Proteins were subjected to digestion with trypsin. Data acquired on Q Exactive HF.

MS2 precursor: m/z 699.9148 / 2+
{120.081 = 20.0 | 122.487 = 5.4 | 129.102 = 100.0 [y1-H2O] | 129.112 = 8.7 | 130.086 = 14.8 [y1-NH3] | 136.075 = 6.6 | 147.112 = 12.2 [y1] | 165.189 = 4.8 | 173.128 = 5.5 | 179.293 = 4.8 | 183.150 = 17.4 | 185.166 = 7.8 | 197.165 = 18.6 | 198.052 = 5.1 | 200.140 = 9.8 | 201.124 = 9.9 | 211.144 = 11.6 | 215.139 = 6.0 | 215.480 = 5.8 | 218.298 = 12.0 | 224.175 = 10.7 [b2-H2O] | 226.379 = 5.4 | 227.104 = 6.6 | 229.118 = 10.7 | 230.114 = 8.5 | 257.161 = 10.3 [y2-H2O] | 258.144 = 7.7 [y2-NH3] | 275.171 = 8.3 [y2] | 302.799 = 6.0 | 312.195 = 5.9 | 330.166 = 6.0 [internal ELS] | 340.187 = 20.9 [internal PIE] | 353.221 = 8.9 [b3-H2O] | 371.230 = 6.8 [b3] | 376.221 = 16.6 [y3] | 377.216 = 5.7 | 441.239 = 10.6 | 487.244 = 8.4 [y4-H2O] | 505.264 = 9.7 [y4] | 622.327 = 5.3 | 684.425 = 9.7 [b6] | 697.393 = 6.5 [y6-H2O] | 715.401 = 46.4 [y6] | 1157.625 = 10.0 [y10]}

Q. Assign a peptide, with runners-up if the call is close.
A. KIELSLPIETQK
Match probability: 99%

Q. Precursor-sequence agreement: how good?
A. Calc. m/z 699.9138, error +1.5 ppm.

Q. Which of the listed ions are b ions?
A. b3 and b6.